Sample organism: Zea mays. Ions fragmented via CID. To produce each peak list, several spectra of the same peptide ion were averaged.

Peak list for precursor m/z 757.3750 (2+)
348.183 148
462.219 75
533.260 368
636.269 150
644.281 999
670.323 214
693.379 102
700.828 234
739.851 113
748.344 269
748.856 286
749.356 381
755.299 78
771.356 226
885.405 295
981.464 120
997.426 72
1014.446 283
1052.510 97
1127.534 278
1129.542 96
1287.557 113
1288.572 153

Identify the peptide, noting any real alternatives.
LIC[Carbamidomethyl]LENTHANSGGK
Match confidence: near certain, 99%

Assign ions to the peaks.
644.281: y12++, 749.356: precursor-NH3++ isotope, 533.260: y6, 885.405: y9, 748.856: precursor-NH3++, 1014.446: y10, 1127.534: y11, 748.344: precursor-H2O++, 700.828: y13++, 771.356: y8, 670.323: y7, 1288.572: y12 isotope, 348.183: y4, 981.464: b8, 1287.557: y12, 1052.510: b9, 462.219: y5, 997.426: y10-NH3

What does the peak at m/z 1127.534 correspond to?
The peak at m/z 1127.534 is assigned to y11, which represents the last 11 residues (LENTHANSGGK), charge 1+.

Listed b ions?
b8 and b9.

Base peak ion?
The ion at m/z 644.281 is y12++, corresponding to the last 12 residues (CLENTHANSGGK), charge 2+.

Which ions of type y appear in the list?
y4, y5, y6, y7, y8, y9, y10, y11, y12 and y13.